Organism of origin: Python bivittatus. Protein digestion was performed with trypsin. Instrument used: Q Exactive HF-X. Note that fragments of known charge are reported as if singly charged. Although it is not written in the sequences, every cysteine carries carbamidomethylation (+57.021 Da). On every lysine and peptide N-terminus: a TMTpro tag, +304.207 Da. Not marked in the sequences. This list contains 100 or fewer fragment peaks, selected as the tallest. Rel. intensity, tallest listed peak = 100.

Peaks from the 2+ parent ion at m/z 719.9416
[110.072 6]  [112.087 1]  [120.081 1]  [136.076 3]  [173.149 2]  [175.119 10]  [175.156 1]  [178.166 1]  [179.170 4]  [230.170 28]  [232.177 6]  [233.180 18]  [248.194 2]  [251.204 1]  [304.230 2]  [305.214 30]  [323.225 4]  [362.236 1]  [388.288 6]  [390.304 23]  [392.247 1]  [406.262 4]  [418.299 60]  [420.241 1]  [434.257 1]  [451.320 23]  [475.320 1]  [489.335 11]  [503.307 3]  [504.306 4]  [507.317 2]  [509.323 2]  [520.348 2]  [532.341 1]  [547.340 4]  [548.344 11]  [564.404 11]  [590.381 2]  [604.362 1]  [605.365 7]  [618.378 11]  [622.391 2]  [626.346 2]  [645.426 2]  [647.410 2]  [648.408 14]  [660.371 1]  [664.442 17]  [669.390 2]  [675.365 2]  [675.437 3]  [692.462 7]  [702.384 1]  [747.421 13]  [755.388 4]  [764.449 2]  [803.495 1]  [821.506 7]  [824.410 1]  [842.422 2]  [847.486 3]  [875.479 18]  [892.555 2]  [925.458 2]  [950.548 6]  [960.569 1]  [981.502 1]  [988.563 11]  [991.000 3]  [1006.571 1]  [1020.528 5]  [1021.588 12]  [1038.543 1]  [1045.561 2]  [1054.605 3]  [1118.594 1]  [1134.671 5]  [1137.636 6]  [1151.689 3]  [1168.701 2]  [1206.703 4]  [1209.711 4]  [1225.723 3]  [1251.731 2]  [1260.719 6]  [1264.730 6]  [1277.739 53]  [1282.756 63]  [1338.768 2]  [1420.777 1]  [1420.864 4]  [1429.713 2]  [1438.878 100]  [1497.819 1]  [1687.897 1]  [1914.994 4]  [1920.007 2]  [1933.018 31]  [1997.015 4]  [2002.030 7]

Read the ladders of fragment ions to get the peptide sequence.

Given a precursor m/z of 719.9416 and a charge of 2+, the neutral mass equals 1437.869 Da.

Beginning at water plus a proton (19.018), read the y ions from the C-terminus:
y1 451.320: +432.302 = K(+304.21)
y2 564.404: +113.084 = L/I
y3 692.462: +128.058 = Q
y4 821.506: +129.044 = E
y5 950.548: +129.042 = E
y6 1021.588: +71.040 = A
Gap from the last y ion to MH+: 417.29 = L/I with the terminal +304.21

Reading from the N-terminal end, the b series starts at a proton (1.007):
b1 418.299: +417.292 = L/I with the terminal +304.21
b2 489.335: +71.036 = A
b3 618.378: +129.043 = E
b4 747.421: +129.043 = E
b5 875.479: +128.058 = Q
b6 988.563: +113.084 = L/I
Last b ion to whole peptide (MH+, less water): 432.30 = K(+304.21)

Spectrum assigned to LAEEQLK (calc. 1437.869 Da). The steps do not tell L from I, so the letters chosen there are not shown by the ladders.

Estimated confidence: confident
Peak identities: 451.320: y(1) | 564.404: y(2) | 692.462: y(3) | 821.506: y(4) | 950.548: y(5) | 1021.588: y(6) | 418.299: b(1) | 489.335: b(2) | 618.378: b(3) | 747.421: b(4) | 875.479: b(5) | 988.563: b(6) | 675.437: y(3)-NH3 | 803.495: y(4)-H2O | 390.304: a(1) | 590.381: a(3) | 847.486: a(5) | 960.569: a(6) | 1438.878: precursor | 305.214: cleaved tag